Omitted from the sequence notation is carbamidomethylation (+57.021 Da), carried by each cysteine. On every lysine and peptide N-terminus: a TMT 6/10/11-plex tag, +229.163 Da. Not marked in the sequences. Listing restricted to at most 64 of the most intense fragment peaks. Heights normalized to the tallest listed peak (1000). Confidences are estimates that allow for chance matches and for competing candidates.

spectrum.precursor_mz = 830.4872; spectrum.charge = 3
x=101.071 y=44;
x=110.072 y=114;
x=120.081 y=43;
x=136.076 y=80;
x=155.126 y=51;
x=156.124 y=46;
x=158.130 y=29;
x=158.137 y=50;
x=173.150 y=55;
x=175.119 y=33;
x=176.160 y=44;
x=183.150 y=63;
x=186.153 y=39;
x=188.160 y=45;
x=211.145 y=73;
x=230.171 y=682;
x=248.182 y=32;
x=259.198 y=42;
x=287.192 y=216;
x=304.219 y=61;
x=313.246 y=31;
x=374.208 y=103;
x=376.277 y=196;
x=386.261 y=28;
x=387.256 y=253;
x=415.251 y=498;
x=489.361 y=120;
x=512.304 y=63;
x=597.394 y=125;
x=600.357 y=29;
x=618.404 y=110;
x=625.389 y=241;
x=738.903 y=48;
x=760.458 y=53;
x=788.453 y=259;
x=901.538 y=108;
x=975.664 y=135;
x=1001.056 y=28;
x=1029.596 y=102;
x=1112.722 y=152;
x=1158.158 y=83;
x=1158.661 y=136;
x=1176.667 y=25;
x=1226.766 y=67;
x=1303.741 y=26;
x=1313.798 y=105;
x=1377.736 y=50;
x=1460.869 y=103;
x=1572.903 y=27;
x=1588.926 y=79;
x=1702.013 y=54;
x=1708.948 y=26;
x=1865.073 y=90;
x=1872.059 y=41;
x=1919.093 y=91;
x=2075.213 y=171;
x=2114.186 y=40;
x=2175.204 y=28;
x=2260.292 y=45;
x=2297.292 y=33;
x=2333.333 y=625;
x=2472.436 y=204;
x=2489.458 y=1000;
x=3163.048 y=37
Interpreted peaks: {"376.277": "y1", "489.361": "y2", "618.404": "y3", "975.664": "y4", "1112.722": "y5", "1226.766": "y6", "1313.798": "y7", "1460.869": "y8", "1588.926": "y9", "1702.013": "y10", "1865.073": "y11", "2075.213": "y13", "287.192": "b1", "415.251": "b2", "512.304": "b3", "625.389": "b4", "788.453": "b5", "901.538": "b6", "1029.596": "b7", "1176.667": "b8", "1377.736": "b10", "1872.059": "b12", "1001.056": "b13^2+", "2114.186": "b14", "1158.661": "b8-H2O", "259.198": "a1", "387.256": "a2", "597.394": "a4", "760.458": "a5", "2489.458": "prec", "183.150": "int PI-CO", "211.145": "int PI", "374.208": "int PIY", "101.071": "immonium Q", "110.072": "immonium H", "120.081": "immonium F", "136.076": "immonium Y", "230.171": "tag ion"}
Potential peptides:
  GQPIYIQFSNHKELK - confident, 99%
Molecular formula: C107[13C]12H188N25[15N]3O29
Calculated monoisotopic mass: 2488.4411 Da
Precursor mass error: -0.5 ppm
Matched intensity: 76%
Protein match: Polypyrimidine tract-binding protein 1 (PTBP1, P26599)
Residues: 123-137
Neutral mass: 2488.440 Da
Residues the ladder does not order: none

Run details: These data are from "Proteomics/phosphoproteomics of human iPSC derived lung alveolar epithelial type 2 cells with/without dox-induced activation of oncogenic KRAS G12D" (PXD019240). The sample under study is from Homo sapiens. Sample details: strain: iPSC line with NKX2-1 GFP and SFTPC tdTomato reporters; material: iPSC-derived alveolar epithelial type 2 cells; genotype: doxycycline-inducible KRAS G12D in AAVS1; extract: whole proteome; tmt mix: doxycycline vs vehicle. The sample was digested using trypsin. Acquisition was done on Q Exactive HF-X. Fragment m/z values are singly charged equivalents where a charge could be assigned, and as recorded otherwise.